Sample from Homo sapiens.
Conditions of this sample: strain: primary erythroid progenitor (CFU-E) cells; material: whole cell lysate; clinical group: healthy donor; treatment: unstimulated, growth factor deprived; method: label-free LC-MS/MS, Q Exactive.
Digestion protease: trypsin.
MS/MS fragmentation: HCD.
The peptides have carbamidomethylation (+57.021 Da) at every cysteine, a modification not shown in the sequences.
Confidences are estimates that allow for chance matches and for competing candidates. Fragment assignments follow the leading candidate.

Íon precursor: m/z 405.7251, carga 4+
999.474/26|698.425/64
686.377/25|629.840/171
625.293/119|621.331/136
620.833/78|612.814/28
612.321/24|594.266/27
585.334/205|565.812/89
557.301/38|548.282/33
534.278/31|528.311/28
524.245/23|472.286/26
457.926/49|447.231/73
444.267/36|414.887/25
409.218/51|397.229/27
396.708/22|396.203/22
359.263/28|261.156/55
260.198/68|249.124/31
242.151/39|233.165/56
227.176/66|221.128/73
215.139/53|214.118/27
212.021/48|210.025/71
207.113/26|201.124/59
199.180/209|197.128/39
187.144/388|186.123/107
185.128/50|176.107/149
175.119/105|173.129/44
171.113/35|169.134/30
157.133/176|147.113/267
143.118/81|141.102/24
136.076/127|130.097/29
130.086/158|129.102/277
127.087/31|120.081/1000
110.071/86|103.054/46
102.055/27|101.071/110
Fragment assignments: {"imm. F": 120.08, "int(TI-CO)": 187.14, "y1-H2O": 129.10, "y1": 147.11, "y5-H2O": 585.33, "y10++": 629.84, "y1-NH3": 130.09, "y10-NH3++": 621.33, "imm. Q": 101.07, "y9++": 565.81, "y10-H2O++": 620.83, "a2": 221.13, "y2": 260.20, "int(TI)": 215.14, "y11+++": 457.93, "int(IQ)": 242.15, "int(TI-H2O)": 197.13, "y9-NH3++": 557.30, "y7++": 444.27, "b2": 249.12, "y3": 359.26, "imm. E": 102.06, "y11++": 686.38}
Candidate: FTIQNEKREDVLK
Match confidence: near certain
Modified residues: none | Molecular formula: C71H118N20O23 | Theoretical neutral mass: 1618.8679 Da | Explained intensity: 59% | Source protein: Phospholipid scramblase 1 (PLSCR1, O15162) | Location: 217-229 | Taxon: Homo sapiens